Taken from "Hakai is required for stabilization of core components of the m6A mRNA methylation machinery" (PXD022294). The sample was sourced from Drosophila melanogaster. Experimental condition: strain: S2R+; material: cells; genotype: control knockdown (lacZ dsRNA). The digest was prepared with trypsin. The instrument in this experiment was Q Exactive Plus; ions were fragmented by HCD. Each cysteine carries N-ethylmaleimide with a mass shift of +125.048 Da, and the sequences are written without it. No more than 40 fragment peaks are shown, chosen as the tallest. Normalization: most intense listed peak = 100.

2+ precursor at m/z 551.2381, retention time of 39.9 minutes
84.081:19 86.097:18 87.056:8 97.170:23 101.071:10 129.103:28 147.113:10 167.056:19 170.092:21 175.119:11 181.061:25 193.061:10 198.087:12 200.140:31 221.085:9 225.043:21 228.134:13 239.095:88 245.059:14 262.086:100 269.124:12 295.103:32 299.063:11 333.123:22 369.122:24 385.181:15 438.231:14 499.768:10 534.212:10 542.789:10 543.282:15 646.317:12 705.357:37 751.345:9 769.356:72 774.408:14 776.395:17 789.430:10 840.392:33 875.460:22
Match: NM(ox)APSGFSM(ox)K - 90%
Modified residues: oxidation on M2 and oxidation on M9 | Molecular formula: C45H72N12O16S2 | Calculated monoisotopic mass: 1100.4631 Da | Precursor error: -1.3 ppm | Intensity explained: 46% | Cleavages seen: 3 of 9 | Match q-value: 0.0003 | Neutral mass: 1100.462 Da | Order not shown by the fragments: N1-M2, P4-M9
Peak assignments: immonium K-NH3 at 84.081, a1 at 87.056, y1-H2O at 129.103, y1 at 147.113, b2-CH4SO at 198.087, b2-NH3 at 245.059, b2 at 262.086, b3-CH4SO at 269.124, b3 at 333.123, y7++ at 385.181, y7-CH4SO at 705.357, y7-H2O at 751.345, y7 at 769.356, y8-CH4SO at 776.395, y8 at 840.392